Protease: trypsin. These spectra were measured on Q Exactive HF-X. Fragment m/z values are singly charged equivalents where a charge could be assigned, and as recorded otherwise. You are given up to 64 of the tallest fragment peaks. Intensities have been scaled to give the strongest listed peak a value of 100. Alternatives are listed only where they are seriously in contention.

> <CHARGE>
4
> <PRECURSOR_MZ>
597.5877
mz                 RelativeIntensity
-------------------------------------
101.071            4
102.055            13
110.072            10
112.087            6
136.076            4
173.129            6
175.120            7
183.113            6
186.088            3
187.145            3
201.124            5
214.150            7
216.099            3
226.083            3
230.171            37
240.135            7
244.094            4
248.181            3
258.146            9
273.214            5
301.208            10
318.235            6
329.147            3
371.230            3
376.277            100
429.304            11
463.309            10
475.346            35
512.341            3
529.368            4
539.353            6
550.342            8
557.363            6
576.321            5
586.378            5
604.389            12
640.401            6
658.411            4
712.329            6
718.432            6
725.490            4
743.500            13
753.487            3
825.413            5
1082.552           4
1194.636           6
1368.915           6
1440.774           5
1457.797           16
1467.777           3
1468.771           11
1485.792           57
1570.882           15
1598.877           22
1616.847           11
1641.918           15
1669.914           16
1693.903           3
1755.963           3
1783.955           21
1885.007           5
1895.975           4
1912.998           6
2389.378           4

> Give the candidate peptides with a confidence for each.
AK(+229.16)QTLENERGELANEVK(+229.16)
ID confidence: very strong

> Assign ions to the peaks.
101.071 is imm. Q, 102.055 is imm. E, 112.087 is imm. R-NH3, 186.088 is internal AN, 216.099 is internal EN-CO, 226.083 is internal EN-H2O, 230.171 is intact tag, 244.094 is internal EN, 376.277 is y1, 429.304 is b2, 475.346 is y2, 529.368 is a3, 539.353 is b3-H2O, 557.363 is b3, 586.378 is y3-H2O, 604.389 is y3, 640.401 is b4-H2O, 658.411 is b4, 718.432 is y4, 753.487 is b5-H2O, 1457.797 is a11, 1467.777 is b11-H2O, 1468.771 is b11-NH3, 1485.792 is b11, 1570.882 is a12, 1598.877 is b12, 1616.847 is y12, 1641.918 is a13, 1669.914 is b13, 1755.963 is a14, 1783.955 is b14, 1885.007 is a15, 1895.975 is b15-NH3, 1912.998 is b15